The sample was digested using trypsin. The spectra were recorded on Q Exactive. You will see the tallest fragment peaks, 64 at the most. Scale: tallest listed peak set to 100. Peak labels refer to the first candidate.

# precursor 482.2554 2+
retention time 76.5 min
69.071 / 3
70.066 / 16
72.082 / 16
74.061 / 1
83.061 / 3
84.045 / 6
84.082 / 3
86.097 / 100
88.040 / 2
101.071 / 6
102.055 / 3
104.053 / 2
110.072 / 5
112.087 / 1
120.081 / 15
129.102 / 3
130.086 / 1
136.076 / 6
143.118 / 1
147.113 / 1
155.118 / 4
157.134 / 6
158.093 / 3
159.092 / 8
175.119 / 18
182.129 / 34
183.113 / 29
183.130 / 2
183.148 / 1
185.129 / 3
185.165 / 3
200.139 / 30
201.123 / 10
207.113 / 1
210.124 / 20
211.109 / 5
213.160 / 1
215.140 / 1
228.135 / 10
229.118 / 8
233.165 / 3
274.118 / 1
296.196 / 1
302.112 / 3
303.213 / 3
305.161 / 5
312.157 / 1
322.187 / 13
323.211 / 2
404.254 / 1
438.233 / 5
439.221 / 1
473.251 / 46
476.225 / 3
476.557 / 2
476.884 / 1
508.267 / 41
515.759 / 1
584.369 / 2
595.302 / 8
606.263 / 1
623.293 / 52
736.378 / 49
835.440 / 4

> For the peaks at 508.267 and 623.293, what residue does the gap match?
The gap comes to 115.026. The residue that fits is aspartate (D), residue mass 115.027.

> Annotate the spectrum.
175.119 (y1); 322.187 (y2); 508.267 (y3); 623.293 (y4); 736.378 (y5); 835.440 (y6); 228.135 (b2); 158.093 (y1-NH3); 305.161 (y2-NH3); 606.263 (y4-NH3); 210.124 (b2-H2O); 211.109 (b2-NH3); 323.211 (b3-H2O); 438.233 (b4-H2O); 439.221 (b4-NH3); 101.071 (a1); 200.139 (a2); 473.251 (precursor-H2O^2); 185.165 (int. VI-CO); 201.123 (int. ID-CO); 213.160 (int. VI); 229.118 (int. ID); 274.118 (int. DW-CO); 302.112 (int. DW); 72.082 (immonium V); 84.045 (immonium Q-NH3); 86.097 (immonium L/I); 88.040 (immonium D); 112.087 (immonium R-NH3); 120.081 (immonium F); 159.092 (immonium W)

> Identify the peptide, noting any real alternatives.
QVIDWFR (very strong)